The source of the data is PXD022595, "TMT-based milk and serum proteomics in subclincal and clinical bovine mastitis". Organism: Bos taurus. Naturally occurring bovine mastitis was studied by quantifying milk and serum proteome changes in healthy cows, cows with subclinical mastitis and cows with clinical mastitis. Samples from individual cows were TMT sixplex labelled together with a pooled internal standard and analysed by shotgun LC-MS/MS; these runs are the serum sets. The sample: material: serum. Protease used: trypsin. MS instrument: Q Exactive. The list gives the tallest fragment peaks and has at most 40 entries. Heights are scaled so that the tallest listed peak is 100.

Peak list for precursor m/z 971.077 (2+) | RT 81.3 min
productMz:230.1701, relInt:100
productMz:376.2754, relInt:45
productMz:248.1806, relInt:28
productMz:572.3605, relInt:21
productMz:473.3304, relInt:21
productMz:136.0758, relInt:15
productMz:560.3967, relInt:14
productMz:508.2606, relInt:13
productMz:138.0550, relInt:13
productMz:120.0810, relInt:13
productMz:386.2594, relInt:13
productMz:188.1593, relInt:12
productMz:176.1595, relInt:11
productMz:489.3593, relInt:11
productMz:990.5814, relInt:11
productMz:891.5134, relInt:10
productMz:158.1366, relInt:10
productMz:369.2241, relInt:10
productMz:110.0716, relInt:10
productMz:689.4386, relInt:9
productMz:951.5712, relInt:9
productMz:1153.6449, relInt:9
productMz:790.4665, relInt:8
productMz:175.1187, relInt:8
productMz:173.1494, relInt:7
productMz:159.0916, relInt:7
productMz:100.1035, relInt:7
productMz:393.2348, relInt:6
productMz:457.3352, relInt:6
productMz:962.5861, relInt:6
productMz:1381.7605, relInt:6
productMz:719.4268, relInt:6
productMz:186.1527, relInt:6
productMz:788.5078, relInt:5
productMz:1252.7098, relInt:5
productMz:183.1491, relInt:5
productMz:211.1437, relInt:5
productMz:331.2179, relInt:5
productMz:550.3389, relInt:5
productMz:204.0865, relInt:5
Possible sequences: {"VK[TMT6plex]DFATVYVEAIK[TMT6plex]": "almost certain"}
Modifications: a TMT 6/10/11-plex tag on K2 and a TMT 6/10/11-plex tag on K13
Share of listed intensity explained: 60%
Bonds covered: 11 of 12
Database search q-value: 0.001
Order taken from the database: V1-K2
Ions assigned: imm F = 120.0810 | imm Y = 136.0758 | intact tag = 230.1701 | y1+ = 376.2754 | b2+ = 457.3352 | y2+ = 489.3593 | y3+ = 560.3967 | b3+ = 572.3605 | y4+ = 689.4386 | b4+ = 719.4268 | y5+ = 788.5078 | b5+ = 790.4665 | b6+ = 891.5134 | y6+ = 951.5712 | a7+ = 962.5861 | b7+ = 990.5814 | b8+ = 1153.6449 | b9+ = 1252.7098 | b10+ = 1381.7605